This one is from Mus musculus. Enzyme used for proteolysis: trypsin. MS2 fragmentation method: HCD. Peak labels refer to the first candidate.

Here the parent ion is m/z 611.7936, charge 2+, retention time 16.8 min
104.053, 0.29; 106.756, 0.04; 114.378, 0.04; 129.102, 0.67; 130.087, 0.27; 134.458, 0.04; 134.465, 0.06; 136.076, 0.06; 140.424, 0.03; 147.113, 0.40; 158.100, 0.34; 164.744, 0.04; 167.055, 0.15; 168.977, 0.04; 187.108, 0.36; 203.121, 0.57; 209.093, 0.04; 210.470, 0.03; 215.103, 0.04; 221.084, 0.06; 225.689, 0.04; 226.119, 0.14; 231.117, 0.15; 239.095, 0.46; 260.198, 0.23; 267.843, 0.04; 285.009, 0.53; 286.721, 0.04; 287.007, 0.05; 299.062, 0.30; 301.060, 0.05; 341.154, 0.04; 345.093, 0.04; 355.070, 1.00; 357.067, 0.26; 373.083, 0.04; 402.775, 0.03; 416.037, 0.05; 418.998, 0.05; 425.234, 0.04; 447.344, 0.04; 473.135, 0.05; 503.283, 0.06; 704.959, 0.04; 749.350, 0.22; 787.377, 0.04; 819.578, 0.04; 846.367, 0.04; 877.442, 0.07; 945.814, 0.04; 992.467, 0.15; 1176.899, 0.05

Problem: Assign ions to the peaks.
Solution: 147.113 -> y1 +K, 260.198 -> y2 +L, 503.283 -> y4 +QD, 749.350 -> y6 +MD, 877.442 -> y7 +K, 992.467 -> y8 +D, 231.117 -> b2 +MV, 129.102 -> y1-H2O, 130.087 -> y1-NH3, 203.121 -> a2, 104.053 -> imm. M

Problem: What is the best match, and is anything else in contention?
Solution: MVDKMDQDLK
P(correct): 99%

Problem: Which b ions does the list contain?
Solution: b2.

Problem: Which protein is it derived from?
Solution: Synaptosomal-associated protein 29 (Snap29, Q9ERB0), residues 94 to 103.

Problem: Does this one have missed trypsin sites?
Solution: It contains 1, located after K4.